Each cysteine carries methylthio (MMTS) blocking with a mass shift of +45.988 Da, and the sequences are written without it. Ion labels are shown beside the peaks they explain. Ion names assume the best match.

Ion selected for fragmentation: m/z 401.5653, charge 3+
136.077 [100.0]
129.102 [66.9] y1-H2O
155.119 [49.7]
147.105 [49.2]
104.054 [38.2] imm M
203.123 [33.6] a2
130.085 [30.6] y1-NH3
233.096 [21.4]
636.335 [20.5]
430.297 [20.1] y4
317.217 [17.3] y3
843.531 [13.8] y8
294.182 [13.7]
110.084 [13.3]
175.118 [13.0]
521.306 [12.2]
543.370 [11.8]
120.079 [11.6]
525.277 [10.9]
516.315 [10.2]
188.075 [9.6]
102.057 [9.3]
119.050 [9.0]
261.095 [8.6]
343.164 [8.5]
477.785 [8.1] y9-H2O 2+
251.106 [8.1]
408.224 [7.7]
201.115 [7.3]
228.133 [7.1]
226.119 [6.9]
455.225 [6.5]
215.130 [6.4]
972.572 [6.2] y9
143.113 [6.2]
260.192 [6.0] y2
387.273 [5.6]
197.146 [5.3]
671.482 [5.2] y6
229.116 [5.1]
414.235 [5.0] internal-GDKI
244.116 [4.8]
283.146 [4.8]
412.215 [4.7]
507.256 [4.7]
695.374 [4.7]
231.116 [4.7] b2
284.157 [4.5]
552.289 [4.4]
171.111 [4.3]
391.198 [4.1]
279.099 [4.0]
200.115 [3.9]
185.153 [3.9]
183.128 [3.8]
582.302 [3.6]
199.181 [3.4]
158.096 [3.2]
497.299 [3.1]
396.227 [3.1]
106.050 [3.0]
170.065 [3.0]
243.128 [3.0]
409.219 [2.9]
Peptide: VMEGDKIIGLK 99%
Modifications: none
Chemical formula: C53H95N13O16S
Precursor mass error: +0.0 ppm
Bond coverage: 6 of 10
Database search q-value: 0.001
Precursor neutral mass: 1201.674 Da

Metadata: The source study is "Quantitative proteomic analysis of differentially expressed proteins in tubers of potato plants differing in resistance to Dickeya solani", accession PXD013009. Source organism: Solanum tuberosum. Sample details: material: tuber tissue. The digest was prepared with trypsin. The mass spectrometer was Q Exactive.